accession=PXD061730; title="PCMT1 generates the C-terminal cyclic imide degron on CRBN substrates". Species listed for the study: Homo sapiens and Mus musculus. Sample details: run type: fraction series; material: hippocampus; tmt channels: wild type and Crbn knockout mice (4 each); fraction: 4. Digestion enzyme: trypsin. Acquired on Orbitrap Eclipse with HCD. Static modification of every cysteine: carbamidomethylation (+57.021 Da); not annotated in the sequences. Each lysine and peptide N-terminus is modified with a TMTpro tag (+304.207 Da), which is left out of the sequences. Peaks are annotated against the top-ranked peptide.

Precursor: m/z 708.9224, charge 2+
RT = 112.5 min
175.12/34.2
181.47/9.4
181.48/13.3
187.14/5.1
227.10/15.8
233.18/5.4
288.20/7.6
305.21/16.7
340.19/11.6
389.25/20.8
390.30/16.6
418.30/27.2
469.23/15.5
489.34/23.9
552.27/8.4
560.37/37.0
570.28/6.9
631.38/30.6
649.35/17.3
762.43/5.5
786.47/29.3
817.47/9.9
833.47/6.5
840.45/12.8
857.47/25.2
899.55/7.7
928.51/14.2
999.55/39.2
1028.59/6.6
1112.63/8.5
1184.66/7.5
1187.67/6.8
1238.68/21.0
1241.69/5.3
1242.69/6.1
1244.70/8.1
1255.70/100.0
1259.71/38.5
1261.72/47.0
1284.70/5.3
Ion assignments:
y1 +R 175.12
y2 +L 288.20
y3 +T 389.25
y5 +LE 631.38
y7 +PE 857.47
y8 +A 928.51
y9 +A 999.55
b1 +I 418.30
b2 +A 489.34
b3 +A 560.37
b5 +PE 786.47
b6 +L 899.55
b7 +E 1028.59
y7-NH3 840.45
a1 390.30
int PE 227.10
int PEL 340.19
int PELE 469.23
int PELET 570.28
tag ion 305.21
Potential peptides:
* IAAPELETLR | 0.99
Monoisotopic mass: 1415.8309 Da
Precursor error: -0.4 ppm
Bonds covered: 8 of 9
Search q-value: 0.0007
Cleavage: one end was not made by the enzyme
Residues whose order the peaks leave open: P4-E5